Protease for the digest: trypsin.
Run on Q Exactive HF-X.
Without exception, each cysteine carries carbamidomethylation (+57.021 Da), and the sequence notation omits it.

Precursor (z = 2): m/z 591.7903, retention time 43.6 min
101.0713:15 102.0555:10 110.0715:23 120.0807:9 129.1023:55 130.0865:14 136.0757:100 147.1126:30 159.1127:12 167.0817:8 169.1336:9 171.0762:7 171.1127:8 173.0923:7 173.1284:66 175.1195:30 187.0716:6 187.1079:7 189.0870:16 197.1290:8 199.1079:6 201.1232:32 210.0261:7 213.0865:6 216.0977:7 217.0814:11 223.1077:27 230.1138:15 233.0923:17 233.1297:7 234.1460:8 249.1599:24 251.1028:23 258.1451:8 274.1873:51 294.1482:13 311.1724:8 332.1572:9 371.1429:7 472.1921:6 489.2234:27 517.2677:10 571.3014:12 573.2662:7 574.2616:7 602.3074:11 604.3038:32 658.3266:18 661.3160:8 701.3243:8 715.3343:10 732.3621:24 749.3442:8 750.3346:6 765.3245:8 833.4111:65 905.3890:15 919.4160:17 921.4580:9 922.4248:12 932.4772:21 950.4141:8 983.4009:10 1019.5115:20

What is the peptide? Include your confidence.
1. YSVTQSQDVR, probability 99%

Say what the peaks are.
- y1, 175.1195
- y2, 274.1873
- y4, 517.2677
- y5, 604.3038
- y6, 732.3621
- y7, 833.4111
- y8, 932.4772
- y9, 1019.5115
- b2, 251.1028
- y6-NH3, 715.3343
- b2-H2O, 233.0923
- b3-H2O, 332.1572
- a2, 223.1077
- int(SV-CO), 159.1127
- int(VT-CO), 173.1284
- int(SV), 187.1079
- int(VT), 201.1232
- int(QS), 216.0977
- int(TQ), 230.1138
- imm Q, 101.0713
- imm Y, 136.0757